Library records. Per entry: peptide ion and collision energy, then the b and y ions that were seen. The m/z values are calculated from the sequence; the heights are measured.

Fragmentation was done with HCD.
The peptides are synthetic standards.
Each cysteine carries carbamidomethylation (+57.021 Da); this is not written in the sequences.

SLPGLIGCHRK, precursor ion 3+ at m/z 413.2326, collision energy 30
147.113  7 y1
201.123  18 b2
300.655  2 y4++
303.214  3 y2
329.166  9 y5++
385.708  18 y6++
440.273  8 y3
442.250  13 y7++
470.761  57 y8++
519.287  100 y9++
600.303  8 y4
657.325  55 y5
770.409  26 y6
883.493  5 y7
940.515  14 y8

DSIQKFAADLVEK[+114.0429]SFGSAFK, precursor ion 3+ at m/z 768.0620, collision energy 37
147.113  31 y1
183.113  5 y3++
203.066  11 b2
294.181  33 y2
316.150  9 b3
365.218  13 y3
372.190  7 y7++
444.209  13 b4
452.250  14 y4
488.740  9 b9++
493.259  9 y8++
509.272  41 y5
572.304  7 b5
656.340  39 y6
719.372  24 b6
743.372  100 y7
790.409  21 b7
861.446  15 b8
976.473  75 b9
985.510  47 y8
1089.557  20 b10
1114.553  62 y9
1213.621  15 y10
1317.668  5 b12

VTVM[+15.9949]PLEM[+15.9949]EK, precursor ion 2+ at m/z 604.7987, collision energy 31
147.113  18 y1
201.123  26 b2
276.155  2 y2
300.192  5 b3
381.689  6 y6++
423.191  13 y3
447.227  7 b4
455.206  15 y7++
504.741  4 y8++
552.233  7 y4
665.317  3 y5
762.370  100 y6
909.406  15 y7
1008.474  9 y8

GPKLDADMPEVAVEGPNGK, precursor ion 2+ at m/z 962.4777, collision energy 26
283.176  20 b3
396.261  40 b4
472.251  40 y5
511.287  20 b5
582.325  20 b6
601.294  20 y6
697.352  40 b7
771.400  20 y8
828.392  80 b8
885.441  40 y17++
1096.563  100 y11
1227.604  40 y12
1323.661  20 b13
1452.704  20 b14
1528.695  20 y15

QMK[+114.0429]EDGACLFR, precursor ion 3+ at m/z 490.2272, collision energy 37
175.119  38 y1
260.106  2 b2
298.155  7 y4++
322.187  53 y2
435.271  65 y3
502.244  2 b3
595.302  100 y4
605.288  2 y9++
666.339  18 y5
723.361  25 y6
838.388  18 y7
967.430  11 y8

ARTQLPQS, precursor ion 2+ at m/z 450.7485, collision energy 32
106.050  5 y1
228.146  2 b2
229.130  2 b4++
234.108  3 y2
285.672  3 b5++
329.193  2 b3
331.161  20 y3
334.198  4 b6++
457.252  38 b4
570.336  100 b5
667.389  1 b6
795.447  7 b7

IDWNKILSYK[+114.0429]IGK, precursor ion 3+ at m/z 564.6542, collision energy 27
147.113  4 y1
204.134  10 y2
229.118  26 b2
280.182  1 y4++
317.218  13 y3
361.713  4 y5++
385.713  2 b6++
405.229  5 y6++
415.198  2 b3
442.255  2 b7++
461.771  4 y7++
485.771  1 b8++
529.241  3 b4
559.356  13 y4
582.361  5 y9++
639.382  13 y10++
657.336  10 b5
688.372  4 b10++
722.420  15 y5
732.422  78 y11++
744.914  1 b11++
770.420  22 b6
773.425  1 b12++
789.936  100 y12++
809.452  40 y6
883.504  5 b7
922.536  18 y7
970.536  3 b8
1035.620  7 y8
1133.599  1 b9
1163.715  2 y9
1375.737  1 b10

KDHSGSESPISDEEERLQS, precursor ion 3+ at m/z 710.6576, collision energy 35
106.050  11 y1
234.108  9 y2
244.129  4 b2
371.162  5 b7++
381.188  10 b3
414.678  32 b8++
463.204  78 b9++
503.294  16 y4
519.746  6 b10++
612.274  8 b6
632.336  32 y5
741.316  14 b7
761.379  39 y6
828.348  67 b8
890.421  42 y7
892.390  8 b16++
1005.448  32 y8
1038.485  10 b10
1092.480  100 y9
1205.564  9 y10